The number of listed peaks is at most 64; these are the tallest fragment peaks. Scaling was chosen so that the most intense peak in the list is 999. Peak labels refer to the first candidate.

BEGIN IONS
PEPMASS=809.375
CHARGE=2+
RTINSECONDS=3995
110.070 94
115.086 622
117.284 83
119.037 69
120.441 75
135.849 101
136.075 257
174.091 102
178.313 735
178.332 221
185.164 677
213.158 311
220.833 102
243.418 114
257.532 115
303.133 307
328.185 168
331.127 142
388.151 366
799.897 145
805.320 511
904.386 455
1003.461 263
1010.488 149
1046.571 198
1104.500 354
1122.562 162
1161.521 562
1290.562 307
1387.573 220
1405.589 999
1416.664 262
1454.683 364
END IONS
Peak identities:
mz,ion
805.32,y5
904.39,y6 +V
1003.46,y7 +V
1104.50,y8 +T
1161.52,y9 +G
1290.56,y10 +E
1405.59,y11 +D
213.16,b2 +VL
328.19,b3 +D
1387.57,y11-18
185.16,a2
What it could be:
1) VLDEGTVVC[+125.0477]WEDK - very high, 99%
Intensity explained: 50%
Bond coverage: 7 of 12
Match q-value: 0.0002

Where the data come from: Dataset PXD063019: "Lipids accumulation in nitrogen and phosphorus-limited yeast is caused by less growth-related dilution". Species in the dataset: Yarrowia lipolytica and Rhodotorula toruloides. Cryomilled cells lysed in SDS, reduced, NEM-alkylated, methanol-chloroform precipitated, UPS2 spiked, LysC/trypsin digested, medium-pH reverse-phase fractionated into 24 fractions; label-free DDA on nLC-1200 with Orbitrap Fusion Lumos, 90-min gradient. Enzyme: trypsin. Fragmentation type: HCD.